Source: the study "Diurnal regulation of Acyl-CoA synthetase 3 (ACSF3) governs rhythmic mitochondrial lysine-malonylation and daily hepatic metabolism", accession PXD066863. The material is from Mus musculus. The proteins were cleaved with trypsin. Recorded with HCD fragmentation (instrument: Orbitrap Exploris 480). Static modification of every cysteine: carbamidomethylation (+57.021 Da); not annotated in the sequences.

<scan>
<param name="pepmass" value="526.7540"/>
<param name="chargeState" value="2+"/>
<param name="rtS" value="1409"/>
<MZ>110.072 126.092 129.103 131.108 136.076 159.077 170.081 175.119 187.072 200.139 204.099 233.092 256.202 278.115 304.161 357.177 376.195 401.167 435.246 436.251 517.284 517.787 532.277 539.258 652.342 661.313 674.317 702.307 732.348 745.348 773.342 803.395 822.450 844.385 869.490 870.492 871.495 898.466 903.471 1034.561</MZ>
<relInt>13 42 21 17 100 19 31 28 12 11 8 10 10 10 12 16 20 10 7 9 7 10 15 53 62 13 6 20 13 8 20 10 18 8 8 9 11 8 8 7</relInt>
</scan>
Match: DAK(mal)LYSNR [98%]
PTMs: malonylation on K3
Mass error: +0.0 ppm
Explained intensity: 42%
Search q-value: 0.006
Observed mass: 1051.493 Da
Order not fixed by the main ion series: D1-A2, S6-N7
Ion assignments: 136.076: immonium Y, 652.342: y5, 539.258: y4, 175.119: y1, 376.195: y3, 159.077: a2, 187.072: b2, 401.167: b3